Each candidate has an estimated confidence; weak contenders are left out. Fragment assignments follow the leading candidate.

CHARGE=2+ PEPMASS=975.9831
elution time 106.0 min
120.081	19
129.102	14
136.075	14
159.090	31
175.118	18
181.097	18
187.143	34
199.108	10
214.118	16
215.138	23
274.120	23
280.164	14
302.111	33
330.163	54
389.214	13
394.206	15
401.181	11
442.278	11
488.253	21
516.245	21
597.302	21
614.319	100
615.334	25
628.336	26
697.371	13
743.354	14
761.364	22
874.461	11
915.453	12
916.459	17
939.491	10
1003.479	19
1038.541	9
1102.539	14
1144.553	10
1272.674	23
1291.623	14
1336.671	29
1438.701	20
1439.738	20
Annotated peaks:
ion	m/z
y3+	389.214
y5+	614.319
y6+	761.364
y7+	874.461
y8+	1003.479
y9+	1102.539
y11+	1336.671
b2+	215.138
b3+	330.163
b4+	516.245
y1-H2O+	129.102
y8-CH4SO+	939.491
y15-H2O++	916.459
b5-H2O+	597.302
a2+	187.143
a4+	488.253
DW-CO internal	274.120
DW internal	302.111
DWV internal	401.181
imm. F	120.081
imm. W	159.090
Top hit: TIDWVSFVEIM(ox)PQNQK
Estimated probability: 0.99
Modified residues: oxidation on M11
Elemental formula: C88H135N21O27S
Monoisotopic mass: 1949.9557 Da
Matched intensity: 64%
Bond coverage: 10 of 15
Measured neutral mass: 1949.952 Da

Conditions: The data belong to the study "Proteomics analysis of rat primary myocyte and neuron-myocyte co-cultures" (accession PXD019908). Species sampled: Rattus norvegicus. The proteins had been digested by trypsin. Spectra were acquired on Q Exactive.